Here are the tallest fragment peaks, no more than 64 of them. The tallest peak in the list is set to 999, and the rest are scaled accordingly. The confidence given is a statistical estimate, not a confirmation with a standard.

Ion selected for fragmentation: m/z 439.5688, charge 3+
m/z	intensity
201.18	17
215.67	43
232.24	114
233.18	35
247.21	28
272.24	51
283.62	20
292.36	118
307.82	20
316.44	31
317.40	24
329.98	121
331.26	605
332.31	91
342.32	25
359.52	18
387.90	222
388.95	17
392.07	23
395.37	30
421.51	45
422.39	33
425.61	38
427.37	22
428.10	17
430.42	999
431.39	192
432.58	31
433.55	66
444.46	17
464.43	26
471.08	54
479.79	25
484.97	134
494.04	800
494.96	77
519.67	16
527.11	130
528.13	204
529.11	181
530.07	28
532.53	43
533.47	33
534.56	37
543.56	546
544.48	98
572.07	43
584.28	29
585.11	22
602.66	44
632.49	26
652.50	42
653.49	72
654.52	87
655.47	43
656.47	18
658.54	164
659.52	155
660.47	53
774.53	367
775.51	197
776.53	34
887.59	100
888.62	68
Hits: {"RGGAWMDIVVGR": 0.99}
Modifications: none
Monoisotopic mass: 1315.6819 Da
Explained intensity: 66%
Backbone bonds with an ion: 7 of 11
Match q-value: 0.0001
Fragment ions:
- 430.42: y4
- 494.04: b9 2+
- 331.26: y3
- 543.56: y5 or b10 2+
- 774.53: b7
- 387.90: b7 2+
- 775.51: b7 iso1
- 431.39: y4 iso1
- 658.54: y6
- 484.97: b9-H2O 2+
- 329.98: y6 2+
- 232.24: y2
- 887.59: b8
- 888.62: b8 iso1
- 395.37: y7 2+
- 342.32: b4

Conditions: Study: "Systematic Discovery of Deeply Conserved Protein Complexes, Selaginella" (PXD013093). The sample material stems from Selaginella moellendorffii. Sample conditions: run type: fraction series; material: green tissue; extract: native protein extract, size exclusion chromatography; fraction: SEC fraction 26. Digestion was done with trypsin. For these measurements the instrument was Orbitrap Fusion Lumos. MS2 resolution: low (0.5 m/z tolerance).